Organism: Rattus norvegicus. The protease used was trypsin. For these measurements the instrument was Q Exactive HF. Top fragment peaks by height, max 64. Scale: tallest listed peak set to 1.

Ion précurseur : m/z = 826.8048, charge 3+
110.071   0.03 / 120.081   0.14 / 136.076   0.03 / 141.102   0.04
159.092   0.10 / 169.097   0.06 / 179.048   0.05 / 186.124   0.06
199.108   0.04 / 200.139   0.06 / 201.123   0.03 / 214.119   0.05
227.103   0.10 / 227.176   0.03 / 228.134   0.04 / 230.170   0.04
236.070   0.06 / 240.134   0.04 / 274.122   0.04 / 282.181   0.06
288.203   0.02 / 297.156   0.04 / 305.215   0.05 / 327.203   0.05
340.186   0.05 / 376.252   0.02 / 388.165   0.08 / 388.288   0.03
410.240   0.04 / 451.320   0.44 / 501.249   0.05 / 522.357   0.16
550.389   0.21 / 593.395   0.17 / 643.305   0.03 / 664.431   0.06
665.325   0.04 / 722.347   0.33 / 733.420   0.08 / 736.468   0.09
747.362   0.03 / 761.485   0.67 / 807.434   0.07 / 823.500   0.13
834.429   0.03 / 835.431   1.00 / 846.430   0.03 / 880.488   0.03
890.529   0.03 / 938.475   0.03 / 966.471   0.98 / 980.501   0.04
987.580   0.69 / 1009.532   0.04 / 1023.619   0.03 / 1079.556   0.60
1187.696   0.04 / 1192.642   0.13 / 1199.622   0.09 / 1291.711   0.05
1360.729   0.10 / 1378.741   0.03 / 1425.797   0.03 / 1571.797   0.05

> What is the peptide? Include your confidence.
[TMTpro]-AC[Carbamidomethyl]EGLMLLVSLPEPAAAK[TMTpro]
Match probability: 99%
Alternative assignments: none

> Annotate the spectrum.
- 451.320: y1 +K[TMTpro]
- 522.357: y2 +A
- 593.395: y3 +A
- 664.431: y4 +A
- 761.485: y5 +P
- 890.529: y6 +E
- 987.580: y7 +P
- 1187.696: y9 +SL
- 376.252: b1 +[TMTpro]-A
- 665.325: b3 +C[Carbamidomethyl]E
- 722.347: b4 +G
- 835.431: b5 +L
- 966.471: b6 +M
- 1079.556: b7 +L
- 1192.642: b8 +L
- 1291.711: b9 +V
- 1378.741: b10 +S
- 1360.729: b10-18
- 807.434: a5
- 938.475: a6
- 141.102: internal PA-28
- 169.097: internal PA
- 199.108: internal PE-28
- 201.123: internal SL
- 214.119: internal AAA
- 227.103: internal PE
- 227.176: internal LL
- 240.134: internal PAA
- 340.186: internal LPE
- 305.215: whole tag

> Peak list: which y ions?
y1, y2, y3, y4, y5, y6, y7 and y9.